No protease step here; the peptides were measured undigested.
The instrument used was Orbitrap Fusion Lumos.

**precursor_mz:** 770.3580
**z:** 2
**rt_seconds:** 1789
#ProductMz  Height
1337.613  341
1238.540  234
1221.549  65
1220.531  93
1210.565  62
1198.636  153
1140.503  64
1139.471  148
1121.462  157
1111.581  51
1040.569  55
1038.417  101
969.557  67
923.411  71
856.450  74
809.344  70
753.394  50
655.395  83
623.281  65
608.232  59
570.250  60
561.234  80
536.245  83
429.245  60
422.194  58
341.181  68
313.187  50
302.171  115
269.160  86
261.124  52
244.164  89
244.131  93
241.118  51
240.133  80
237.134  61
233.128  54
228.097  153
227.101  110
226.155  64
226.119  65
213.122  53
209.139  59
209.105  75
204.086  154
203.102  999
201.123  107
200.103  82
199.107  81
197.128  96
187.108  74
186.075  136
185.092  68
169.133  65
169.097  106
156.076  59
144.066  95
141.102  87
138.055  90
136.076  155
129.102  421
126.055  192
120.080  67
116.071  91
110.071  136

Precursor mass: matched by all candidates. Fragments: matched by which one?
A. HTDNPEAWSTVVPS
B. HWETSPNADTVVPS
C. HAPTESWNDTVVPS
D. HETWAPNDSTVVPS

C. The counts of b and y ions that match are 7 for A, 8 for B, 12 for C and 7 for D.

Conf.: 99%
What each peak is:
H immonium: 110.071
internal AP-CO: 141.102
internal AP: 169.097
internal VP-CO: 169.133
y2-H2O: 185.092
internal VP: 197.128
internal PT: 199.107
internal TV: 201.123
y2: 203.102
b2: 209.105
y3: 302.171
b5: 536.245
b10-H2O²⁺: 561.234
b10²⁺: 570.250
b6: 623.281
b7: 809.344
b8: 923.411
b9: 1038.417
b10-H2O: 1121.462
b10: 1139.471
b11-H2O: 1220.531
b11: 1238.540
b12: 1337.613